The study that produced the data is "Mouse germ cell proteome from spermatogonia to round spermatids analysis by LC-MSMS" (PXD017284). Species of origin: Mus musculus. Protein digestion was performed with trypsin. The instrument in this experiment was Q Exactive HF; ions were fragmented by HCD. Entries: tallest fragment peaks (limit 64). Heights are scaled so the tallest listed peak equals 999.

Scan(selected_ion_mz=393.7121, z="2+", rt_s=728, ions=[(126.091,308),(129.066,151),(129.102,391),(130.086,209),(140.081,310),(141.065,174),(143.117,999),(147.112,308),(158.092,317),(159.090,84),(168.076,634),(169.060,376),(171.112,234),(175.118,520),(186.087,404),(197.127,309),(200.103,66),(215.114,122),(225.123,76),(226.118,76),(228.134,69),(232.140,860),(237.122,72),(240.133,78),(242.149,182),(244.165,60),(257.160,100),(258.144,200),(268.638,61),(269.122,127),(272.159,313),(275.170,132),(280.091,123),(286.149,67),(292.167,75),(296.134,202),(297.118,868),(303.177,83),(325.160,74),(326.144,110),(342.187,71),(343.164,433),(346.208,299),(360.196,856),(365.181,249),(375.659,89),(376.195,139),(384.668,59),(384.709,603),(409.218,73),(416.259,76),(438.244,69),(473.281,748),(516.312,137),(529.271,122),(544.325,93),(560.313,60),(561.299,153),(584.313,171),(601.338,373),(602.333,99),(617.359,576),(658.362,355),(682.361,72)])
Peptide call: QGQLQGR - almost certain, 99%
Modifications: none; Calculated mass: 785.4144 Da; Explained intensity: 49%; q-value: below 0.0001; From protein: Testis expressed 13B (Tex13b, Q99MW5)
Fragment annotation: [(297.118, "b3-NH3"), (232.140, "y2"), (360.196, "y3"), (473.281, "y4"), (168.076, "b2-H2O"), (384.709, "p-H2O++"), (175.118, "y1"), (186.087, "b2"), (169.060, "b2-NH3"), (601.338, "y5"), (658.362, "y6"), (158.092, "a2"), (296.134, "b3-H2O"), (242.149, "internal-QL"), (584.313, "y5-NH3"), (215.114, "y2-NH3"), (409.218, "b4-H2O"), (342.187, "y3-H2O"), (286.149, "a3")]